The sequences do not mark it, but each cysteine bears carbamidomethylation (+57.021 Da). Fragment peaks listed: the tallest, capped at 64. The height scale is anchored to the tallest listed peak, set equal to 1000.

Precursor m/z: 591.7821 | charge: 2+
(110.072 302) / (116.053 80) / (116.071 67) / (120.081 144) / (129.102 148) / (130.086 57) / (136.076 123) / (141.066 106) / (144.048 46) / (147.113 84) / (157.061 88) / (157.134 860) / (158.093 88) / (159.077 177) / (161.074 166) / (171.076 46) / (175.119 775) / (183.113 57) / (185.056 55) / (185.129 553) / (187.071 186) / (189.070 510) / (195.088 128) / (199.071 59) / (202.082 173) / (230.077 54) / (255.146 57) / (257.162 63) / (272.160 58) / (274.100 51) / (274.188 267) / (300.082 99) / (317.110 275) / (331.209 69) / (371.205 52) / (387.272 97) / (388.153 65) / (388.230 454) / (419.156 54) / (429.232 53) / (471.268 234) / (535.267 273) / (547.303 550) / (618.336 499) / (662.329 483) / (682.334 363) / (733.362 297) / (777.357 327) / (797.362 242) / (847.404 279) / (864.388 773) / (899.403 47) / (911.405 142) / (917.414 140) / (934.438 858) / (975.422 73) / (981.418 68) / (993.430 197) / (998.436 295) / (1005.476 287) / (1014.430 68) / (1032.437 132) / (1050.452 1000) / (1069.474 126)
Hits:
* LASNDFM[Oxidation]GGVR | very strong, 99%
Mods: oxidation on M7; Elemental formula: C49H79N15O17S; Calculated monoisotopic mass: 1181.5499 Da; Share of listed intensity explained: 52%; Cleavages seen: 10 of 10; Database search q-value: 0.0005; Order not fixed by the main ion series: none
Peaks accounted for: 120.081 Imm-F, 157.134 a2, 158.093 y1-NH3, 175.119 y1, 185.129 b2, 257.162 y2-NH3, 272.160 b3, 274.188 y2, 317.110 internal-SND, 331.209 y3, 371.205 y4-NH3, 388.230 y4, 471.268 y5-CH4SO, 535.267 y5, 618.336 y6-CH4SO, 682.334 y6, 733.362 y7-CH4SO, 797.362 y7, 847.404 y8-CH4SO, 911.405 y8, 934.438 y9-CH4SO, 981.418 y9-NH3, 998.436 y9, 1005.476 y10-CH4SO, 1069.474 y10

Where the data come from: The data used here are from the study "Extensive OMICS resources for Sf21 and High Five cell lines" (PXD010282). Species in the dataset: Spodoptera frugiperda and Trichoplusia ni. Proteolysis: trypsin. Processing: isotope clusters collapsed and converted to charge 1; other peaks left as measured.